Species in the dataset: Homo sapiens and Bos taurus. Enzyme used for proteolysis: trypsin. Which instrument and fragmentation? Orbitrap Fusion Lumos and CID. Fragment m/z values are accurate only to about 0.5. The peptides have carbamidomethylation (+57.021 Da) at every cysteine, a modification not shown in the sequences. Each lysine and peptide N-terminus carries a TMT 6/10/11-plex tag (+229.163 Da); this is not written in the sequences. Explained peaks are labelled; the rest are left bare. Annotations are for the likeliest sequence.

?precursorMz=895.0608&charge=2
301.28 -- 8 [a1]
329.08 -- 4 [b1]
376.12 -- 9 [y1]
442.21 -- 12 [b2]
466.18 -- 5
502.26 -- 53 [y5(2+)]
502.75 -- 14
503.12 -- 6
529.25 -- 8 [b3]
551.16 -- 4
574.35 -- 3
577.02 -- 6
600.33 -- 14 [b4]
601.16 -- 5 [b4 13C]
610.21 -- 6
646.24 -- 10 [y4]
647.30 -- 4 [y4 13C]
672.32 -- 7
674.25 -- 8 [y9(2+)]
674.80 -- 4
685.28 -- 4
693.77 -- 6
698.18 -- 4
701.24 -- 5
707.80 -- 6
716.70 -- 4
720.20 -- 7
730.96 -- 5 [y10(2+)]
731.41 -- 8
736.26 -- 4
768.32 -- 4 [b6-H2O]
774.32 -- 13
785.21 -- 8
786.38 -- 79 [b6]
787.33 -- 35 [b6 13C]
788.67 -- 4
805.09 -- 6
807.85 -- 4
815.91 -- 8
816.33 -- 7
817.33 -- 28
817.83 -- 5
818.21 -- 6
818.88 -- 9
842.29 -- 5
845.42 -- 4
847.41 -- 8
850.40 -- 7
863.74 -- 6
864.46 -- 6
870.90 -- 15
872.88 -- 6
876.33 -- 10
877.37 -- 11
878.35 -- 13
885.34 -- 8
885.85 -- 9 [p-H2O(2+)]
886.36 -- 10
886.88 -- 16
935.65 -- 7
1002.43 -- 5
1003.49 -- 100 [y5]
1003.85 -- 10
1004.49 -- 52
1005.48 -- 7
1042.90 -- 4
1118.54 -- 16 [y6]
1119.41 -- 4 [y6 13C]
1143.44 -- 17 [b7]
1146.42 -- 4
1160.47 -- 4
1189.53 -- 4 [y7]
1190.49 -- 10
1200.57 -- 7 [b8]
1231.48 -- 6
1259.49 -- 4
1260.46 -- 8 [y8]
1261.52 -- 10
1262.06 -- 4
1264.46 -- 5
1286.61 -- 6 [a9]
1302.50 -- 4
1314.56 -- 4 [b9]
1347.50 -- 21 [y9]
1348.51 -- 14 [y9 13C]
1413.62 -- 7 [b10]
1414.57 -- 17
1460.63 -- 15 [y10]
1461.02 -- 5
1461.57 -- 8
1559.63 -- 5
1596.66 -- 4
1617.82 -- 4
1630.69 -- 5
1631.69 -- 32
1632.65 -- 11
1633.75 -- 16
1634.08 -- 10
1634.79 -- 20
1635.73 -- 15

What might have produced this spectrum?
VLSAADKGNVK
Assignment confidence: firm

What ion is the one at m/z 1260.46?
m/z 1260.46 is assigned as y8, that is, the last 8 residues (AADKGNVK), charge 1+.